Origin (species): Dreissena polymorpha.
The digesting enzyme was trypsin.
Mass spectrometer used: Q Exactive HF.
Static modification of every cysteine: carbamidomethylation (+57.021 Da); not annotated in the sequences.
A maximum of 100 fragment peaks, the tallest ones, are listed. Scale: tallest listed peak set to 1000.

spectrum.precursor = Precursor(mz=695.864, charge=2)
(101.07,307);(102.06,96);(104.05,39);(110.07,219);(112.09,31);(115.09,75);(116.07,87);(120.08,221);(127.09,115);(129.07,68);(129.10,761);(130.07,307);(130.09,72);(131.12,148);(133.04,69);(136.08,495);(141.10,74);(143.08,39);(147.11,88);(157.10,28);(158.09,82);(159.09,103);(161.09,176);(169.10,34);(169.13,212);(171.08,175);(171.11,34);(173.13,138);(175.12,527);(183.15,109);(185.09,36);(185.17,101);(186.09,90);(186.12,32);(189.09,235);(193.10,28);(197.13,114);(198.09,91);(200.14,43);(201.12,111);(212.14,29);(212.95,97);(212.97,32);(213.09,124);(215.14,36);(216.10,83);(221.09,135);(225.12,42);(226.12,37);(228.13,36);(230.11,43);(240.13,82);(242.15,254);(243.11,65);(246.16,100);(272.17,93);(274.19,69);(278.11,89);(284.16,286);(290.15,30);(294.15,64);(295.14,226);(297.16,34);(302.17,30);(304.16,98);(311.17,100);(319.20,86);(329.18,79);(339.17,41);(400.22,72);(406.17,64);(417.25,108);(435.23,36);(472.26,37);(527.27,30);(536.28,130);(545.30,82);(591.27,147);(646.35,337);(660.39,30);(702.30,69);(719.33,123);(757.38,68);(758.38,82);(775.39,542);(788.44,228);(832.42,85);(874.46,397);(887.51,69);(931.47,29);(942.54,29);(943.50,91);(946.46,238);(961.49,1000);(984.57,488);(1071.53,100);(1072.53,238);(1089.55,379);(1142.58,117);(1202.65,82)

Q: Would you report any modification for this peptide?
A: The answer is no.

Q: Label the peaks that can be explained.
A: 101.07 immonium Q, 102.06 immonium E, 112.09 immonium R-NH3, 158.09 y1-NH3+, 161.09 a2+, 171.08 b2-H2O+, 175.12 y1+, 189.09 b2+, 284.16 b3-H2O+, 302.17 b3+, 304.16 y2+, 311.17 internal SLQ-H2O, 329.18 internal SLQ, 400.22 y3-NH3+, 417.25 y3+, 536.28 y9-H2O++, 545.30 y4+, 646.35 y5+, 757.38 y6-H2O+, 775.39 y6+, 874.46 y7+, 961.49 y8+, 1071.53 y9-H2O+, 1072.53 y9-NH3+, 1089.55 y9+, 1202.65 y10+

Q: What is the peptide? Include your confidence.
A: TSLQSVETQLER
P(correct): 0.99
Also possible: none